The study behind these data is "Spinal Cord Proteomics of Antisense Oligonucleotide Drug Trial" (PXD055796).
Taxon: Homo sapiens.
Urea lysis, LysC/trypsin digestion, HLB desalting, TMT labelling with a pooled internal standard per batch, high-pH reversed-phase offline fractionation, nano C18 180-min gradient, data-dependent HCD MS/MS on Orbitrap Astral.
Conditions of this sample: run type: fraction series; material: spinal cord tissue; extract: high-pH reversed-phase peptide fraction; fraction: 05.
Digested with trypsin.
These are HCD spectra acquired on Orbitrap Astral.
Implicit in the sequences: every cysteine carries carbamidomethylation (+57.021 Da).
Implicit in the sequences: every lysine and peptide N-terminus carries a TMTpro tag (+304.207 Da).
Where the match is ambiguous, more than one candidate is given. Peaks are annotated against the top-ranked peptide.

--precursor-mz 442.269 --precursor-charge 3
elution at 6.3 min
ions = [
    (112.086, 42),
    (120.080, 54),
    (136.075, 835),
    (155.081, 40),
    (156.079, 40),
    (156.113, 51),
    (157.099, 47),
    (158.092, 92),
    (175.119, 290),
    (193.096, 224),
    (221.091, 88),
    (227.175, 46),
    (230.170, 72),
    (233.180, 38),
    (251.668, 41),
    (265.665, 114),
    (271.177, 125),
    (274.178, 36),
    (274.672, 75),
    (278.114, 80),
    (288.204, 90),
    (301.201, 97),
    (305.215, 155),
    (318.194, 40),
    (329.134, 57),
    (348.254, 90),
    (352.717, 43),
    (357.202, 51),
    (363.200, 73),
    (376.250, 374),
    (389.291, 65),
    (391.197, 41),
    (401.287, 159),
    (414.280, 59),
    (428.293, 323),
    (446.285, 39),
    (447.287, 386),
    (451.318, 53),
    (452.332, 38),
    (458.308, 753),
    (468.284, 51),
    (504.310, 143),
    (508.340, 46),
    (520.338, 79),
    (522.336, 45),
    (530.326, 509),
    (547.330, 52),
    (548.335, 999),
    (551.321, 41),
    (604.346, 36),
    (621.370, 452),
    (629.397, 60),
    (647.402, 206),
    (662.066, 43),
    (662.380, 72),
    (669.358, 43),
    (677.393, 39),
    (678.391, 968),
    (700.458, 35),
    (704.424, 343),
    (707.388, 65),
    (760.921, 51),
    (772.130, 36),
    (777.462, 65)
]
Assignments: 175.119: y1, 288.204: y2, 401.287: y3, 458.308: y4, 621.370: y5, 678.391: y6, 777.462: y7, 376.250: b1, 447.287: b2, 548.335: b3, 647.402: b4, 704.424: b5, 158.092: y1-NH3, 271.177: y2-NH3, 604.346: y5-NH3, 530.326: b3-H2O, 629.397: b4-H2O, 348.254: a1, 520.338: a3, 193.096: internal GY-CO, 221.091: internal GY, 227.175: internal IL, 278.114: internal GYG, 391.197: internal GYGI, 112.086: Imm-R-NH3, 136.075: Imm-Y, 305.215: tag ion
Possible sequences: {"AATVGYGILR": "confident"}
Mods: only the fixed ones
Share of listed intensity explained: 77%
Protein's organism: Homo sapiens
Observed mass: 1323.785 Da
Order not shown by the fragments: none